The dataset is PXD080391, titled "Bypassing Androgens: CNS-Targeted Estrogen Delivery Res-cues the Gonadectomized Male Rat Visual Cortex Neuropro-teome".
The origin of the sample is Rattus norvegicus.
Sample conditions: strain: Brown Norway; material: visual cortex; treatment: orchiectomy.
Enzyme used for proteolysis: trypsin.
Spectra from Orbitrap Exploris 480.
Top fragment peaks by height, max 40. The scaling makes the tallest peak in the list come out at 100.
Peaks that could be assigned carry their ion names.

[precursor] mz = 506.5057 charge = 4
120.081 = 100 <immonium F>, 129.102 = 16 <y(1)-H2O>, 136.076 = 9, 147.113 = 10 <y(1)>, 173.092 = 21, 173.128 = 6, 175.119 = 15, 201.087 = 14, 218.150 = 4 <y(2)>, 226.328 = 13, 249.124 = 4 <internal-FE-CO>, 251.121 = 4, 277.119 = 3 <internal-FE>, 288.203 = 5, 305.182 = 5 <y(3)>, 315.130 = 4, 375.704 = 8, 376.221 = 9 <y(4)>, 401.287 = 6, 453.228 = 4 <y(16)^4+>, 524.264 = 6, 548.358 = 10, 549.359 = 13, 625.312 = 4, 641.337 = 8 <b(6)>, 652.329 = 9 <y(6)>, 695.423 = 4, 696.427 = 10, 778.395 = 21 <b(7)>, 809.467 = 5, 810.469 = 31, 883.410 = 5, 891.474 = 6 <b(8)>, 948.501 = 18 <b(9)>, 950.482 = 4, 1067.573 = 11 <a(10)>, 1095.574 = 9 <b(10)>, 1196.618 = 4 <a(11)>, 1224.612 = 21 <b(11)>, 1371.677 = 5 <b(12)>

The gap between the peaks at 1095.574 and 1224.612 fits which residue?
The two peaks differ by 129.038; this matches glutamate (E), residue mass 129.043.

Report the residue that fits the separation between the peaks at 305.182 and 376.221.
The interval measures 71.039 and matches alanine (A), residue mass 71.037.

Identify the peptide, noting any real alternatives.
1) GRQLADHLGFEFFEASAK, 0.99
Looks chimeric with: AENFFILR, charge 2, m/z 505.28; its peaks: y(1) at 175.119, b(2) at 201.087, y(2) at 288.203, b(3) at 315.130, y(3) at 401.287, y(4) at 548.358, y(5) at 695.423, y(6) at 809.467